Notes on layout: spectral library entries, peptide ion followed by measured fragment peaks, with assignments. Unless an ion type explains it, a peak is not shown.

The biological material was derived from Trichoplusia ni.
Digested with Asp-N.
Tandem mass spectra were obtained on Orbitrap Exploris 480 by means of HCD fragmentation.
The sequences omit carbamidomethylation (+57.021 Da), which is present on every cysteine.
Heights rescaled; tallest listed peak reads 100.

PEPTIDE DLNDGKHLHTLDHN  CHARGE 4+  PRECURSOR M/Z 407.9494
133.0609 : 32 = y1+
201.1235 : 100 = a2+
253.0933 : 15 = y2-NH3+
270.1199 : 13 = y2+
467.5602 : 7 = y12+++
493.7462 : 9 = y8++
498.2344 : 11 = y4+
557.7990 : 12 = y9++
586.3066 : 11 = y10++
599.2812 : 17 = y5+
643.8185 : 20 = y11++
736.3406 : 8 = y6+
P(correct): 0.99

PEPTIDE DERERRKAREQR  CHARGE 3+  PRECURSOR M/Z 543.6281
157.1087 : 5 = y1-H2O+
175.1190 : 4 = y1+
303.1781 : 6 = y2+
383.1690 : 1 = b3-H2O+
401.1778 : 2 = b3+
414.2121 : 1 = y3-H2O+
462.2714 : 7 = y10+++
463.7677 : 2 = y7-NH3++
472.2813 : 2 = y7++
505.2859 : 25 = y11+++
530.2223 : 3 = b4+
537.6249 : 59 = p-H2O+++
537.9558 : 100 = p-NH3+++
541.8171 : 3 = y8-NH3++
550.3315 : 6 = y8++
590.3246 : 1 = b9-H2O++
599.3307 : 3 = b9++
605.8483 : 2 = y9-H2O++
606.3458 : 2 = y9-NH3++
654.8513 : 1 = b10-H2O++
655.3439 : 3 = b10-NH3++
718.8771 : 1 = b11-H2O++
719.3740 : 2 = b11-NH3++
727.8844 : 4 = b11++
787.4579 : 2 = y6+
P(correct): 0.99

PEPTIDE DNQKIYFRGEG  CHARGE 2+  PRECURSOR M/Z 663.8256
230.0785 : 18 = b2+
418.2066 : 35 = y4+
728.3325 : 100 = y6+
841.4232 : 67 = y7+
969.5173 : 30 = y8+
P(correct): 0.99

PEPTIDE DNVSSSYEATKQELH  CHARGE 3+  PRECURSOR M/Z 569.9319
136.0759 : 23 = imm Y
147.0766 : 7 = int. SS-CO
156.0771 : 82 = y1+
157.0614 : 3 = int. SS-H2O
169.0975 : 4 = int. VS-H2O
175.0720 : 7 = int. SS
187.1079 : 4 = int. VS
202.0825 : 21 = a2+
212.0667 : 13 = b2-H2O+
213.0508 : 22 = b2-NH3+
223.1080 : 9 = int. SY-CO
230.0773 : 100 = b2+
230.1504 : 5 = int. TK
251.1044 : 5 = int. SY
269.1611 : 19 = y2+
293.1139 : 6 = int. YE
301.1515 : 4 = a3+
329.1458 : 6 = b3+
371.1943 : 3 = int. QEL
398.2040 : 4 = y3+
399.1518 : 6 = b4-NH3+
478.2445 : 4 = y8++
499.2898 : 6 = int. KQEL
508.2555 : 4 = y4-H2O+
509.2372 : 5 = y4-NH3+
526.2632 : 6 = y4+
559.7779 : 12 = y9++
594.2906 : 4 = y10-H2O++
603.2927 : 17 = y10++
637.8074 : 6 = y11-H2O++
646.8113 : 18 = y11++
654.3571 : 12 = y5+
681.3221 : 7 = y12-H2O++
690.3278 : 29 = y12++
739.8611 : 4 = y13++
755.4055 : 15 = y6+
826.4425 : 26 = y7+
937.4691 : 4 = y8-H2O+
955.4846 : 18 = y8+
1118.5442 : 9 = y9+
1205.5869 : 5 = y10+
P(correct): 0.99